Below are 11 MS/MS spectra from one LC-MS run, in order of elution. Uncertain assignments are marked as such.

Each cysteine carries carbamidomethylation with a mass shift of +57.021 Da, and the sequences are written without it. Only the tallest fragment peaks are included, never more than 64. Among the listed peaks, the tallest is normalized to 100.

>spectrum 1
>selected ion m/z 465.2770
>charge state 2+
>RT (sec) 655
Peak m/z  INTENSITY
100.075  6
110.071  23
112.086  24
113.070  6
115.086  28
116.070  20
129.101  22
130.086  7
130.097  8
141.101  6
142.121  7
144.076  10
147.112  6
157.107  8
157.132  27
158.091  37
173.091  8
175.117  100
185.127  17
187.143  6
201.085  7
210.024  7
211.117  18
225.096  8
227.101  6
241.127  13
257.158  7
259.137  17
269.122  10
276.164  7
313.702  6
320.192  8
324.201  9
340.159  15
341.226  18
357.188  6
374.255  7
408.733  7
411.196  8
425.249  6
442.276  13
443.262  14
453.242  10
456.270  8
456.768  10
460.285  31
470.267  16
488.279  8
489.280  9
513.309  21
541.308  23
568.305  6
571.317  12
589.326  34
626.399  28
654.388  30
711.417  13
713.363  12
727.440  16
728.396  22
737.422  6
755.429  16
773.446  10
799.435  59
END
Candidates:
  IAREALTR (95%)
Calculated mass: 928.5454 Da; Matched intensity: 64%; Bonds covered: 7 of 7; Protein's organism: Streptomyces coelicolor; Residues whose order the peaks leave open: none
Peak identities:
| m/z | ion |
|---|---|
| 112.086 | imm. R-NH3 |
| 157.107 | y1-H2O |
| 157.132 | a2 |
| 158.091 | y1-NH3 |
| 173.091 | internal EA-CO |
| 175.117 | y1 |
| 185.127 | b2 |
| 201.085 | internal EA |
| 259.137 | y2-NH3 |
| 276.164 | y2 |
| 324.201 | b3-NH3 |
| 341.226 | b3 |
| 357.188 | internal ARE |
| 408.733 | y7^2+ |
| 442.276 | y4-H2O |
| 443.262 | y4-NH3 |
| 453.242 | b4-NH3 |
| 456.270 | p-H2O^2+ |
| 456.768 | p-NH3^2+ |
| 460.285 | y4 |
| 470.267 | b4 |
| 513.309 | a5 |
| 541.308 | b5 |
| 571.317 | y5-H2O |
| 589.326 | y5 |
| 654.388 | b6 |
| 727.440 | a7 |
| 728.396 | y6-NH3 |
| 737.422 | b7-H2O |
| 755.429 | b7 |
| 799.435 | y7-NH3 |

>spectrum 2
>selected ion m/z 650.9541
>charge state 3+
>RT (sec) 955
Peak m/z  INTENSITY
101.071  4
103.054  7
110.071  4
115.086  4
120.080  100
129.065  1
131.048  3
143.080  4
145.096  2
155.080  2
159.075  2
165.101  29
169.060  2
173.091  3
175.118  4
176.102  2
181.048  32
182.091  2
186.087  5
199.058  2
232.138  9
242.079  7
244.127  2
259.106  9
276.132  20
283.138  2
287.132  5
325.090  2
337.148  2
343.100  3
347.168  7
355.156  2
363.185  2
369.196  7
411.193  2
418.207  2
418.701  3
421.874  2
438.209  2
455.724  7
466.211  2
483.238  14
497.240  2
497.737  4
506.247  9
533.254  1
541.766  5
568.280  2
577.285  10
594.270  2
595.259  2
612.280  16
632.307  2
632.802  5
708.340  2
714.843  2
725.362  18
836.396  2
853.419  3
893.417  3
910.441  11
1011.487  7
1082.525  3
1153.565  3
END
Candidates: unidentified

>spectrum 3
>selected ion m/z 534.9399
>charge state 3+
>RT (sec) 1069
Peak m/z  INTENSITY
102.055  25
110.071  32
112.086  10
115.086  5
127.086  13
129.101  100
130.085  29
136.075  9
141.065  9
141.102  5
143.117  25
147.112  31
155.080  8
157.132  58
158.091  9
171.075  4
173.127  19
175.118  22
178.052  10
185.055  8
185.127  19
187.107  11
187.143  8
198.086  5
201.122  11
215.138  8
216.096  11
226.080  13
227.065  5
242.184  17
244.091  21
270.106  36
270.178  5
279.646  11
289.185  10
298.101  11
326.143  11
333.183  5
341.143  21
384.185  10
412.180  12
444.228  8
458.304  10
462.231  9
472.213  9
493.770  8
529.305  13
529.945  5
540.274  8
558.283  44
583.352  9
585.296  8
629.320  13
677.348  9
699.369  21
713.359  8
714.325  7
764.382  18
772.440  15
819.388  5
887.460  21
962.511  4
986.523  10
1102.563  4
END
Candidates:
  TGVAAGTASATAPGTDVR (45%)
Peak identities:
| m/z | ion |
|---|---|
| 112.086 | imm. R-NH3 |
| 141.065 | b2-H2O |
| 158.091 | y1-NH3 |
| 175.118 | y1 |
| 444.228 | y9^2+ |
| 540.274 | b7-H2O |
| 558.283 | b7 |
| 629.320 | b8 |
| 887.460 | y9 |

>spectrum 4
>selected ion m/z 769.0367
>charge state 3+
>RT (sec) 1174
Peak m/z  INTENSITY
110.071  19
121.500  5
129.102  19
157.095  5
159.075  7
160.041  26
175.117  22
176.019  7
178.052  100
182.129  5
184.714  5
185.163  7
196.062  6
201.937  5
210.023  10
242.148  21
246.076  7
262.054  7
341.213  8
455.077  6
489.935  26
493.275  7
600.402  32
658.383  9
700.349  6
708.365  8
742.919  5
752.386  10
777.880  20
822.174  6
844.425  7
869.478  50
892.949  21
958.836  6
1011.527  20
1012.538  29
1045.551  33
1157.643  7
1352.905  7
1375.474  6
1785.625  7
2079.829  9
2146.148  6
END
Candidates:
  TGSSTSPGQSPSPQHPNPTSVVR (90%)
Calculated mass: 2304.1095 Da; Matched intensity: 22%; Bonds covered: 7 of 22; Protein's organism: Streptomyces coelicolor; Residues whose order the peaks leave open: T1-G2, S3-S6, G8-S10, P11-H15, P16-N17, P18-V22
Peak identities:
| m/z | ion |
|---|---|
| 110.071 | imm. H |
| 159.075 | b2 |
| 175.117 | y1 |
| 658.383 | y6 |
| 708.365 | y13^2+ |
| 844.425 | y16^2+ |
| 869.478 | y8 |
| 892.949 | y17^2+ |

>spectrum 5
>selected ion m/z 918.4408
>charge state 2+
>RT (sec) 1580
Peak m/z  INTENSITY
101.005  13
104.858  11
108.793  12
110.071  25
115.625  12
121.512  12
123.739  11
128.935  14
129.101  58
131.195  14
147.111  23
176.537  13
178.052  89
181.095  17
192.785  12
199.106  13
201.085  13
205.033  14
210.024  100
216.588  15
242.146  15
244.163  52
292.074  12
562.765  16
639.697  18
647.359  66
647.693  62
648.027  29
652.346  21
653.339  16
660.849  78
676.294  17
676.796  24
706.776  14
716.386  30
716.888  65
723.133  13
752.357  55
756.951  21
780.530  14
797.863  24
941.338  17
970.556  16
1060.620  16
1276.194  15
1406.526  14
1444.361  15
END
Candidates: unknown

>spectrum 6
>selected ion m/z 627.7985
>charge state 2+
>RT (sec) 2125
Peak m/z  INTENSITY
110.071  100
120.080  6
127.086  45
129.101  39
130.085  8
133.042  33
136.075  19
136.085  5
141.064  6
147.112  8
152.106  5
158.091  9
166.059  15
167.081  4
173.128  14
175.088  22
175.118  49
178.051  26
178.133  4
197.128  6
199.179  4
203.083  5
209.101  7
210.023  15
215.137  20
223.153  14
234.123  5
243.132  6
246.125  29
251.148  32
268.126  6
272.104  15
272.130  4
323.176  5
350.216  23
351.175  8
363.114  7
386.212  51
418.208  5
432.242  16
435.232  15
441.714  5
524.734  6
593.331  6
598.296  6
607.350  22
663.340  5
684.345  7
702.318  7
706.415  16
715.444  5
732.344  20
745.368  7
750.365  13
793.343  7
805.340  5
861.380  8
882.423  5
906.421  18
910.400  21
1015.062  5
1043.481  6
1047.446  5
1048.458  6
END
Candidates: unidentified

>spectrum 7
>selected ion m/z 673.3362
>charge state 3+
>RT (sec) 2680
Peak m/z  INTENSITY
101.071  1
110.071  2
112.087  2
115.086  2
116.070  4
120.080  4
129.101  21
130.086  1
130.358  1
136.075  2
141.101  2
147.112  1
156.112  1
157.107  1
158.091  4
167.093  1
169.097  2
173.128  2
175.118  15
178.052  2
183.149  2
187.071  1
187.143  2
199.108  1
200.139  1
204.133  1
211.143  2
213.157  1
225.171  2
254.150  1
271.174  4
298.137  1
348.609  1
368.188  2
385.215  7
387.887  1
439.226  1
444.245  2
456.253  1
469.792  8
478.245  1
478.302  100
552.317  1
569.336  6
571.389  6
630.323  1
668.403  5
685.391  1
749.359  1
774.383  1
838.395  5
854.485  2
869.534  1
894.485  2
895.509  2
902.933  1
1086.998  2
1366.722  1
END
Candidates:
  KAGADVNLDASHM(+15.99)FLK(+42.01)DK (30%)
  KAGADVNLDASHM(+15.99)FLKDK(+42.01) (5%)
Peak identities for the leading candidate:
| m/z | ion |
|---|---|
| 110.071 | imm. H |
| 120.080 | b3-H2O^2+ |
| 129.101 | y1-H2O |
| 130.086 | y1-NH3 |
| 147.112 | y1 |
| 200.139 | b2 |
| 385.215 | b8^2+ |
| 478.245 | b10^2+ |

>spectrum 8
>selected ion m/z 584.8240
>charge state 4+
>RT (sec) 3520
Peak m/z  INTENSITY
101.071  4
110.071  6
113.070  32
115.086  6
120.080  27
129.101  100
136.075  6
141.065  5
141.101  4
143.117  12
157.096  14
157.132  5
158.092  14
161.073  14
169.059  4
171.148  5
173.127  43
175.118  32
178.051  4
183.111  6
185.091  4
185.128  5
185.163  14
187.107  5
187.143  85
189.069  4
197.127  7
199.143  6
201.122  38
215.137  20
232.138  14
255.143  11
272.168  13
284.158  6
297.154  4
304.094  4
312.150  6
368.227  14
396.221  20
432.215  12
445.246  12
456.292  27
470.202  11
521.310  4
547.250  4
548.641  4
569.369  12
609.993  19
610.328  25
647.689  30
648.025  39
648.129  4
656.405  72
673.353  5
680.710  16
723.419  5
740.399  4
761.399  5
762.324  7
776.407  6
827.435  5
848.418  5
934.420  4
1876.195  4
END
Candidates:
  (-17.03)-QGKVIAAFPREDRVLVEGVNR (85%)
Calculated mass: 2335.2761 Da; Matched intensity: 30%; Bonds covered: 8 of 20; Protein's organism: Streptomyces coelicolor; Residues whose order the peaks leave open: Q1-G2, A6-D12, R13-L15, V16-E17, G18-N20
Peak identities:
| m/z | ion |
|---|---|
| 101.071 | imm. Q |
| 120.080 | imm. F |
| 141.065 | a2 |
| 158.092 | y1-NH3 |
| 169.059 | b2 |
| 175.118 | y1 |
| 297.154 | b3 |
| 368.227 | a4 |
| 396.221 | b4 |
| 445.246 | y4 |
| 521.310 | y9^2+ |
| 609.993 | y16^3+ |
| 610.328 | y16^3+ iso1 |
| 647.689 | y17^3+ |
| 648.025 | y17^3+ iso1 |
| 673.353 | y6 |
| 680.710 | y18^3+ |
| 723.419 | y19^3+ |
| 761.399 | y13-NH3^2+ |

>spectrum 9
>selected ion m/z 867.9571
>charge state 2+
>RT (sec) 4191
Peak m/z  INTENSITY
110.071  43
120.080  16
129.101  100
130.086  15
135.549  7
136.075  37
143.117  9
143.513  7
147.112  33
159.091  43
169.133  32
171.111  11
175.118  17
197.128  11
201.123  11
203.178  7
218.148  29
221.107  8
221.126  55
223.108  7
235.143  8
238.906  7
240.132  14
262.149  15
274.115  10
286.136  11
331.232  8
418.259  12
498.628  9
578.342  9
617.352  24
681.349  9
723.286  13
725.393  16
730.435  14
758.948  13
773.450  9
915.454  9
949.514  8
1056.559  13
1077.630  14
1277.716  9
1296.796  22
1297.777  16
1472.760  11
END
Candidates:
  VADWADGRLGIYSLAK (90%)
Calculated mass: 1733.9101 Da; Matched intensity: 44%; Bonds covered: 7 of 15; Protein's organism: Streptomyces coelicolor; Residues whose order the peaks leave open: V1-A2, W4-D6, G7-Y12
Peak identities:
| m/z | ion |
|---|---|
| 129.101 | y1-H2O |
| 130.086 | y1-NH3 |
| 136.075 | imm. Y |
| 143.117 | a2 |
| 147.112 | y1 |
| 159.091 | imm. W |
| 171.111 | b2 |
| 201.123 | y2-NH3 |
| 218.148 | y2 |
| 286.136 | b3 |
| 331.232 | y3 |
| 418.259 | y4 |
| 725.393 | y13^2+ |
| 1077.630 | y10 |

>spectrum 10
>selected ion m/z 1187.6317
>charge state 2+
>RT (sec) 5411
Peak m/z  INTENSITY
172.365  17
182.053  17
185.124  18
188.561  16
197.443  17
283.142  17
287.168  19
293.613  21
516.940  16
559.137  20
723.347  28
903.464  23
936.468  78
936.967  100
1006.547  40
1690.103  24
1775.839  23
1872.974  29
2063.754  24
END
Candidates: no peptide assigned

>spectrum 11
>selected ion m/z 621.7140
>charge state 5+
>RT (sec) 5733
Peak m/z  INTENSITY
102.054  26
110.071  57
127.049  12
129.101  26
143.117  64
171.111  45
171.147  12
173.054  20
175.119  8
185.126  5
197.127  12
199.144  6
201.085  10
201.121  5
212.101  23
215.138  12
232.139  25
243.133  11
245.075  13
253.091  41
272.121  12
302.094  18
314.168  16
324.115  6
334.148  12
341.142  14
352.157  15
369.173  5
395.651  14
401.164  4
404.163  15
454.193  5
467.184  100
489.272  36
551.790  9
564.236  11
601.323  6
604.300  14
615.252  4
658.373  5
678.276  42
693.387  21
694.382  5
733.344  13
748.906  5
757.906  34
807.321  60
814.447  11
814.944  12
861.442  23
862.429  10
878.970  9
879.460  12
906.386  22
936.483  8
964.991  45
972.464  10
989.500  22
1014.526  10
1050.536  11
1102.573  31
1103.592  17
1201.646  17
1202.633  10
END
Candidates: not identified

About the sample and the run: The sample analysed here came from Streptomyces coelicolor A3(2). Experimental condition: strain: A3(2); material: 70S ribosome fraction; genotype: wblC deletion mutant; treatment: tetracycline; dose: 0.25 µg/ml; time: 2 h. Proteins were proteolysed with trypsin. Tandem mass spectra were obtained on Q Exactive by means of HCD fragmentation.